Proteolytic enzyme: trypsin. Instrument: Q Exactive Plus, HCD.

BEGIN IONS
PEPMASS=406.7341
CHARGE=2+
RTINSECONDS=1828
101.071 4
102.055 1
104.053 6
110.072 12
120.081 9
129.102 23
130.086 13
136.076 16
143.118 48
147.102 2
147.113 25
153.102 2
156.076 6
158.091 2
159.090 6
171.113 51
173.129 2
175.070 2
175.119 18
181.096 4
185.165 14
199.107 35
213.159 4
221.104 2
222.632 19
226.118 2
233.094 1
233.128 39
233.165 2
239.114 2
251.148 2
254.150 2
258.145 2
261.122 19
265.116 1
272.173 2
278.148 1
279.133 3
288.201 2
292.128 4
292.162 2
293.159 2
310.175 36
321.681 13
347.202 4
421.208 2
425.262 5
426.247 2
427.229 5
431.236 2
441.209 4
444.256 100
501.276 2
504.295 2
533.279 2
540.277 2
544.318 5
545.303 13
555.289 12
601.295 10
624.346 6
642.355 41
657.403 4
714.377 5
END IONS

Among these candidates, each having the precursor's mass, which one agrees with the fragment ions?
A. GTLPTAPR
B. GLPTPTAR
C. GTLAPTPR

Choice B, GLPTPTAR.

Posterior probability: 0.99
Annotated peaks:
y4	444.256
b2	171.113
a2	143.118
y6	642.355
internal PT	199.107
y4++	222.632
y1	175.119
y5	545.303
y6++	321.681
y6-H2O	624.346
y4-NH3	427.229
y3	347.202
internal PT-H2O	181.096
b2-H2O	153.102
y1-NH3	158.091
y4-H2O	426.247